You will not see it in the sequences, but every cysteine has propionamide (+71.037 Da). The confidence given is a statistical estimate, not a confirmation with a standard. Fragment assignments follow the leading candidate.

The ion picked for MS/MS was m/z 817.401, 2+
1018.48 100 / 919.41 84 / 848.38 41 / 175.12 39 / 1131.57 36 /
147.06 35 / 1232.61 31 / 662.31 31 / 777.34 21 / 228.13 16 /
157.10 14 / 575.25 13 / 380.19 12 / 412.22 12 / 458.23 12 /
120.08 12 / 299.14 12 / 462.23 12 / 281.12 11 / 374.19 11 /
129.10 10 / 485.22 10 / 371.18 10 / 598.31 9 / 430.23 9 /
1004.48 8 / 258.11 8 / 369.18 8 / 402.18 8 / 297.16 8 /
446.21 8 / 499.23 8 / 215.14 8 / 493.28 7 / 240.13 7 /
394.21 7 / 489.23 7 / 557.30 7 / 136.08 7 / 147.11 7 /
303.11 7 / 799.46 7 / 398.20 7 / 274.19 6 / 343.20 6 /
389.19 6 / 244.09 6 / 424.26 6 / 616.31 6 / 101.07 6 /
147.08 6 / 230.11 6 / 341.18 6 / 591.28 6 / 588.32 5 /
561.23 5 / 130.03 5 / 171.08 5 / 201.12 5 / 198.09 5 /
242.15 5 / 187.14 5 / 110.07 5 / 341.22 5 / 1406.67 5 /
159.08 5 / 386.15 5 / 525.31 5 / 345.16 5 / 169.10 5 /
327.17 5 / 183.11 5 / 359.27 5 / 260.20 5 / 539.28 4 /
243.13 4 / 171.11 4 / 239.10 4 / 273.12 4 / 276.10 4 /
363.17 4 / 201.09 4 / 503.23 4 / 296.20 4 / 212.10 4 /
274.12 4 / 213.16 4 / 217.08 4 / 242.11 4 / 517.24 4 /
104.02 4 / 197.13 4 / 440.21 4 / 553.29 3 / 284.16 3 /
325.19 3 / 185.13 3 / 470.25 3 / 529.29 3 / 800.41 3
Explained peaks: 129.10 -> a2 | 157.10 -> b2 | 171.11 -> int VA | 175.12 -> y1 | 187.14 -> int TI-CO | 197.13 -> int TI-H2O | 201.09 -> int AE | 213.16 -> int IV | 215.14 -> int TI | 228.13 -> b3 | 242.15 -> int VAA | 258.11 -> int AAD | 273.12 -> y2-NH3 | 276.10 -> int CT | 303.11 -> int GAC | 374.19 -> a4 | 402.18 -> b4 | 462.23 -> y4 | 485.22 -> b5-H2O | 503.23 -> b5 | 591.28 -> y5 | 598.31 -> b6-H2O | 616.31 -> b6 | 662.31 -> y6 | 777.34 -> y7 | 848.38 -> y8 | 919.41 -> y9 | 1018.48 -> y10 | 1131.57 -> y11 | 1232.61 -> y12 | 1406.67 -> y13
First choice: VGACTIVAADAETADR - 0.99
Elemental formula: C66H112N20O26S
Intensity explained: 55%
Cleavages seen: 12 of 15
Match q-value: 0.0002
Measured neutral mass: 1632.787 Da

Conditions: Cleavage enzyme: trypsin. The instrument in this experiment was Q Exactive.